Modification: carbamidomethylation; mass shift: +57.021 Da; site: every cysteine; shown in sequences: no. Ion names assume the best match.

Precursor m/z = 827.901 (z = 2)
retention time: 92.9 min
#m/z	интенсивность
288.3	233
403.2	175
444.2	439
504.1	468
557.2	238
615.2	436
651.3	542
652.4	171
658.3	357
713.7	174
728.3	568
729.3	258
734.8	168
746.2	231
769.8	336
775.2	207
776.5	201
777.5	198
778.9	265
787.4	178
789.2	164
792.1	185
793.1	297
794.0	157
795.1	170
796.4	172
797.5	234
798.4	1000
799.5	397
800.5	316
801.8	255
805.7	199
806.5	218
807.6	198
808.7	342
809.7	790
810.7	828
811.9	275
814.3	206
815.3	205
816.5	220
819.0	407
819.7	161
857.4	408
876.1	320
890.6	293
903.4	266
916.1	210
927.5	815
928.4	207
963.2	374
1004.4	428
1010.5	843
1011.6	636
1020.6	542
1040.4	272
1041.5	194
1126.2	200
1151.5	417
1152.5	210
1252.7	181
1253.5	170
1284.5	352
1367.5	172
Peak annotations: 798.4 is y(6); 927.5 is y(7); 728.3 is b(7); 651.3 is y(5); 504.1 is y(4); 615.2 is b(6); 1004.4 is b(9); 1151.5 is b(10); 857.4 is b(8); 819.0 is precursor-H2O++; 799.5 is y(6) isotope; 1284.5 is y(10); 1040.4 is y(8); 729.3 is b(7) isotope; 288.3 is y(2); 928.4 is y(7) isotope; 1041.5 is y(8) isotope; 1252.7 is b(11); 403.2 is y(3); 1367.5 is b(12); 652.4 is y(5) isotope; 1253.5 is b(11) isotope; 734.8 is y(12)++
Candidates, best first:
* ADLADELEFFTDLR (confidence 0.99)
Mods: none
Chemical formula: C74H111N17O26
Matched intensity: 41%
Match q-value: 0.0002
Precursor neutral mass: 1653.787 Da
Order taken from the database: A1-D2, L3-A4, D5-E6, L13-R14

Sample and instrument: Peptides were produced with trypsin as the protease. These are CID spectra. MS2 resolution: low (0.5 m/z tolerance).